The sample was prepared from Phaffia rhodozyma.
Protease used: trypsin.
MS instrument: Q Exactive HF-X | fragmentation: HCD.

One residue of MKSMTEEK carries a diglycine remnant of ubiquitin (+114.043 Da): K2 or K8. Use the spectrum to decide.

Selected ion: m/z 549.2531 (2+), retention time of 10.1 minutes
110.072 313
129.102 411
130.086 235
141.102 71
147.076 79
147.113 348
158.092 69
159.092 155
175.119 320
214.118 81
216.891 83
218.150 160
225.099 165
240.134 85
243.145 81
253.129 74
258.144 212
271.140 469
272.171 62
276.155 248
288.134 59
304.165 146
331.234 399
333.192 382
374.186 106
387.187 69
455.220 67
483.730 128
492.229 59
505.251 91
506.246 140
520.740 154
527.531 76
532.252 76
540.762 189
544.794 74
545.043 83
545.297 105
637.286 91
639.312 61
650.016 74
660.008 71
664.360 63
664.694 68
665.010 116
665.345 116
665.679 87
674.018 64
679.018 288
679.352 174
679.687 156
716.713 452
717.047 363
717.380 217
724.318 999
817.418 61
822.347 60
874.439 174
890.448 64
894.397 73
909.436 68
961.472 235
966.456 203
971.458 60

The position is K2, as in MK(gg)SMTEEK. Take y1+ at 147.113, y2+ at 276.155 and y6+ at 724.318: this evidence fits K2 and not K8.

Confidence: very strong
Peaks accounted for:
| m/z | ion |
|---|---|
| 129.102 | y1-H2O+ |
| 130.086 | y1-NH3+ |
| 147.113 | y1+ |
| 258.144 | y2-H2O+ |
| 276.155 | y2+ |
| 374.186 | b2+ |
| 387.187 | y3-H2O+ |
| 483.730 | y7++ |
| 506.246 | y4+ |
| 637.286 | y5+ |
| 724.318 | y6+ |
| 822.347 | b6+ |
| 966.456 | y7+ |